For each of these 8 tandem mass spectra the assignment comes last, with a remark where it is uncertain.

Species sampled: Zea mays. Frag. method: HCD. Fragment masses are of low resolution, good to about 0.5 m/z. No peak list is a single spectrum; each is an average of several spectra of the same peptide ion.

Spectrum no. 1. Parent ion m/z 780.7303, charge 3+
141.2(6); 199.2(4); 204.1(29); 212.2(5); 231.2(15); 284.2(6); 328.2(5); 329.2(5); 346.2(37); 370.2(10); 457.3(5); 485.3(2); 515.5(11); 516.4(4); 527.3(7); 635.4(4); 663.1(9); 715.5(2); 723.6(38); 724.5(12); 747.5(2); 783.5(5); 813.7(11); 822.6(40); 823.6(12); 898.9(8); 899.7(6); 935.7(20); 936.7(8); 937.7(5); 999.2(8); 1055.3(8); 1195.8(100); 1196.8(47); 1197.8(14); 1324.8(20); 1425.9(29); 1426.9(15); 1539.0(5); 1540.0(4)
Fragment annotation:
515.5,y4
723.6,y6
822.6,y7
935.7,y8
1195.8,y10
1324.8,y11
663.1,y11²⁺
1425.9,y12
1539.0,y13
813.7,y14²⁺
898.9,y16²⁺
1055.3,y19²⁺
346.2,b3
715.5,b7
635.4,y5-NH3
328.2,b3-H2O
329.2,b3-NH3
527.3,b5-NH3
204.1,a2
516.4,y4 isotope
724.5,y6 isotope
823.6,y7 isotope
936.7,y8 isotope
1196.8,y10 isotope
1426.9,y12 isotope
1540.0,y13 isotope
What it could be:
1. C(+57.02)ANPTGNSLTEPYIVAHNLLR | 0.99
Matched intensity: 84%

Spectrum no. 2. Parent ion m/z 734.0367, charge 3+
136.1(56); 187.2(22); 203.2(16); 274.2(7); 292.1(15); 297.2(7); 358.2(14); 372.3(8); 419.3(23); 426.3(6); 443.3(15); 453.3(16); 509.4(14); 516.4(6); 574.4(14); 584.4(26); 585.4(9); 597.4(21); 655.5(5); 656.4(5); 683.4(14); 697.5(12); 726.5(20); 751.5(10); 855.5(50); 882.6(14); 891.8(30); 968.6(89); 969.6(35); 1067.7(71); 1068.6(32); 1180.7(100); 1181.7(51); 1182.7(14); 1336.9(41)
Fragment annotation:
597.4,y5
726.5,y6
855.5,y7
968.6,y8
1067.7,y9
1180.7,y10
1336.9,y12
891.8,y17²⁺
419.3,b4
882.6,y17-H2O²⁺
292.1,a3
969.6,y8 isotope
1068.6,y9 isotope
1181.7,y10 isotope
What it could be:
1. DGFVMGEGAGVLVLEELEHAK | 0.90
Matched intensity: 66%

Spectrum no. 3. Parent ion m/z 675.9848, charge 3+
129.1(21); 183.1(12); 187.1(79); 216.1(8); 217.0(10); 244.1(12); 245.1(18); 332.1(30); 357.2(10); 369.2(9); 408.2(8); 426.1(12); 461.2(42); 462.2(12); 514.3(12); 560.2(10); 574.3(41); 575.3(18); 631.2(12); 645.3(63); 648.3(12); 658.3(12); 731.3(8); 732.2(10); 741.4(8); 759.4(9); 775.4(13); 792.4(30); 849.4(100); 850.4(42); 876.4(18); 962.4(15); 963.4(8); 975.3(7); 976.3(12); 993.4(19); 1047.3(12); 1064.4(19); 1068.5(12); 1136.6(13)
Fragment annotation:
332.1,y3
461.2,y4
574.3,y5
645.3,y6
792.4,y7
849.4,y8
962.4,y9
648.3,b6
993.4,b9
1064.4,b10
129.1,y1-H2O
775.4,y7-NH3
560.2,b5-NH3
631.2,b6-NH3
731.3,b7-H2O
732.2,b7-NH3
975.3,b9-H2O
976.3,b9-NH3
1047.3,b10-NH3
462.2,y4 isotope
575.3,y5 isotope
850.4,y8 isotope
963.4,y9 isotope
What it could be:
1. AFDNEATDEAIGFAIENAK | 0.99
Matched intensity: 68%

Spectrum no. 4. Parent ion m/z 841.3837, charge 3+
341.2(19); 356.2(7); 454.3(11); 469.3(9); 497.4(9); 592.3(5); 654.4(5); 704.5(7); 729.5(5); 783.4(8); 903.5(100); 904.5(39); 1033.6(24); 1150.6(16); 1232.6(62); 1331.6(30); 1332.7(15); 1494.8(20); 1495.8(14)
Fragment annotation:
903.5,y7
1232.6,y10
1331.6,y11
1494.8,y12
783.4,y13²⁺
341.2,b4-NH3
454.3,b5-NH3
654.4,b7-NH3
904.5,y7 isotope
1332.7,y11 isotope
1495.8,y12 isotope
What it could be:
1. DAGNLAENATAYVSLEPC(+57.02)NHYGR | 0.60

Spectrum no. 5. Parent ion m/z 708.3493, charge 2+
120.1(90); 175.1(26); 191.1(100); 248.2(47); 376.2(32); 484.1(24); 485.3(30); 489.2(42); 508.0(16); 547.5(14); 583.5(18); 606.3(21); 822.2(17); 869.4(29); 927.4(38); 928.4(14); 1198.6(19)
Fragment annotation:
248.2,y2
376.2,y3
489.2,y4
484.1,y8²⁺
927.4,b8
191.1,a2
120.1,Imm-F
928.4,b8 isotope
What it could be:
1. AFDDVNHQLQTK | 0.90
Matched intensity: 67%

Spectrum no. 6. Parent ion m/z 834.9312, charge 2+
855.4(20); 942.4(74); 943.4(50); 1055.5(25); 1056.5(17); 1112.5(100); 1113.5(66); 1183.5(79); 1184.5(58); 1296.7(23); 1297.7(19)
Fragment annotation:
855.4,y7
942.4,y8
1055.5,y9
1112.5,y10
1183.5,y11
1296.7,y12
1113.5,y10 isotope
1184.5,y11 isotope
1297.7,y12 isotope
What it could be:
1. ATAELAGLSELTAEHR | 0.99
Matched intensity: 87%

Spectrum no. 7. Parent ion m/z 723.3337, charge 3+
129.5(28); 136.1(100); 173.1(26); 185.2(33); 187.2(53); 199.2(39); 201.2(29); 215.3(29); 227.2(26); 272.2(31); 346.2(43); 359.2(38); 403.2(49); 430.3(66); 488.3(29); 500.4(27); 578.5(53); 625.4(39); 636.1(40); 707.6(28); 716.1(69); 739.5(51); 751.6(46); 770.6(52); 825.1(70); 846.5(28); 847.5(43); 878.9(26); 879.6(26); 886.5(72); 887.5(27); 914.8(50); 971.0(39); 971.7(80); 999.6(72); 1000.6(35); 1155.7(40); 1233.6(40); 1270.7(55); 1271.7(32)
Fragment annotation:
272.2,y2
359.2,y3
488.3,y4
625.4,y5
739.5,y6
886.5,y7
999.6,y8
500.4,y8²⁺
1155.7,y10
578.5,y10²⁺
1270.7,y11
636.1,y11²⁺
716.1,y12²⁺
751.6,y13²⁺
825.1,y14²⁺
201.2,b2
346.2,b3-H2O
403.2,b4-H2O
173.1,a2
136.1,Imm-Y
887.5,y7 isotope
1000.6,y8 isotope
1271.7,y11 isotope
What it could be:
1. EAYGVFAC(+57.02)N(+0.98)GVLFNHESPR | 0.99
Matched intensity: 61%

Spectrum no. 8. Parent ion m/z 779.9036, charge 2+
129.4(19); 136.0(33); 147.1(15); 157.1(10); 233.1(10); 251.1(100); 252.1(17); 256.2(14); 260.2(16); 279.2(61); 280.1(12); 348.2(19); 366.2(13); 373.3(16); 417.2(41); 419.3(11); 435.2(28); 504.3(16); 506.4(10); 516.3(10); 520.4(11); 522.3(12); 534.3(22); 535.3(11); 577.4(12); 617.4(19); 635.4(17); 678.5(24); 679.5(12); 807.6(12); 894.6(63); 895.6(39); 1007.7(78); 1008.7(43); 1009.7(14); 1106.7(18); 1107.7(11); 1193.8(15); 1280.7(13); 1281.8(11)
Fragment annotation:
147.1,y1
260.2,y2
373.3,y3
520.4,y4
577.4,y5
678.5,y6
807.6,y7
894.6,y8
1007.7,y9
504.3,y9²⁺
1106.7,y10
1193.8,y11
1280.7,y12
279.2,b2
366.2,b3
348.2,b3-H2O
435.2,b4-H2O
534.3,b5-H2O
251.1,a2
136.0,Imm-Y
679.5,y6 isotope
895.6,y8 isotope
1008.7,y9 isotope
1107.7,y10 isotope
1281.8,y12 isotope
What it could be:
1. DYSSVISETGFILK | 0.99
Matched intensity: 75%